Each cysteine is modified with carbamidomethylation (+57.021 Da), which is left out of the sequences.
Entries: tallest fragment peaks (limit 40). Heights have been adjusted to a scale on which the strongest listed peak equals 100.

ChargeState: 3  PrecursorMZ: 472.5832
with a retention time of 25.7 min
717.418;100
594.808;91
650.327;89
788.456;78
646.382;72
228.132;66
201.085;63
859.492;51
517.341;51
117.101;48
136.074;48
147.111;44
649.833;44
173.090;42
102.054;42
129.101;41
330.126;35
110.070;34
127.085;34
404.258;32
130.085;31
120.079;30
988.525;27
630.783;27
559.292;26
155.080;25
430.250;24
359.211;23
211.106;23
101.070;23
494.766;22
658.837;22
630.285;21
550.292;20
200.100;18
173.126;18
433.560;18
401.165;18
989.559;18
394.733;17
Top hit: VQAEEAAAEITRK, strong
Mods: none
Molecular formula: C59H102N18O22
Calculated monoisotopic mass: 1414.7416 Da
Precursor error: -9.8 ppm
Backbone bonds with an ion: 11 of 12
Neutral mass: 1414.728 Da
Residues the ladder does not order: T11-R12
Fragment assignments:
101.070 → imm. Q
102.054 → imm. E
129.101 → y1-H2O
130.085 → y1-NH3
147.111 → y1
173.090 → internal AE-CO
200.100 → internal QA
201.085 → internal AE
211.106 → b2-NH3
228.132 → b2
330.126 → internal AEE
359.211 → y6++
394.733 → y7++
401.165 → internal AEEA
404.258 → y3
430.250 → y8++
494.766 → y9++
517.341 → y4
559.292 → y10++
594.808 → y11++
646.382 → y5
649.833 → y12-H2O++
650.327 → y12-NH3++
658.837 → y12++
717.418 → y6
788.456 → y7
859.492 → y8
988.525 → y9

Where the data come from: The sample material stems from Homo sapiens. Peptide fragmentation: HCD.